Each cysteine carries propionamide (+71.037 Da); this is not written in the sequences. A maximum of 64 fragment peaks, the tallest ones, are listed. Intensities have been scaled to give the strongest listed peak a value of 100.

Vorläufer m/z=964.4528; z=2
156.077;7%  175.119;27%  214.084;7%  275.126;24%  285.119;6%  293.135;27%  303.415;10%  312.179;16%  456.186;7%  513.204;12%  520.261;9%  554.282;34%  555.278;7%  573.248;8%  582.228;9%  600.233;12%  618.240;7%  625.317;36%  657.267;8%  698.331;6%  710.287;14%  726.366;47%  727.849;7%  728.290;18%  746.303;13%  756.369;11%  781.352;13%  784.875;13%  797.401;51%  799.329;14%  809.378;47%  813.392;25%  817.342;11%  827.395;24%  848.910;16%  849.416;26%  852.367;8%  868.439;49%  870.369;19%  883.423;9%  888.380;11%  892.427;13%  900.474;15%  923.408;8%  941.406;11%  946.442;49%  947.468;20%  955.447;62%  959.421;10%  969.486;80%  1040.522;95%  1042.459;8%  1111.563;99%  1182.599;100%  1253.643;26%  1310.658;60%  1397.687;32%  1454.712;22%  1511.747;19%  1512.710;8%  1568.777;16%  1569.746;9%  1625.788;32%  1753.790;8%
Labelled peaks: 175.119 y1 | 214.084 b3-H2O | 285.119 b4-H2O | 312.179 y2 | 456.186 b7-H2O | 513.204 b8-H2O | 554.282 y5 | 600.233 b9-H2O | 625.317 y6 | 657.267 b10-H2O | 726.366 y7 | 728.290 b11-H2O | 746.303 b11 | 756.369 y18(2+) | 784.875 y19(2+) | 797.401 y8 | 799.329 b12-H2O | 813.392 y20(2+) | 817.342 b12 | 848.910 y21(2+) | 849.416 y21(2+) isotope | 868.439 y9 | 870.369 b13-H2O | 883.423 y22-H2O(2+) | 888.380 b13 | 892.427 y22(2+) | 941.406 b14-H2O | 955.447 prec-H2O(2+) | 959.421 b14 | 969.486 y10 | 1040.522 y11 | 1042.459 b15-H2O | 1111.563 y12 | 1182.599 y13 | 1253.643 y14 | 1310.658 y15 | 1397.687 y16 | 1454.712 y17 | 1511.747 y18 | 1625.788 y20 | 1753.790 b23
Putative peptide: GSSAGGGGSGAAAATAATAGGQHR, probability 99%
PTMs: none | Elemental formula: C74H122N30O31 | Monoisotopic mass: 1926.8892 Da | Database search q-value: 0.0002 | Precursor neutral mass: 1926.891 Da | Stretches of unproven order: G1-S2, G20-Q22

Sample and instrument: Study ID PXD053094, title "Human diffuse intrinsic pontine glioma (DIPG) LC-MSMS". The sample analysed here came from Homo sapiens. Sample conditions: material: anti-Flag immunoprecipitate from whole-cell lysate; extract: Flag affinity pull-down, SDS-PAGE gel bands. Peptides were produced with trypsin as the protease. Recorded with HCD fragmentation (instrument: Q Exactive HF).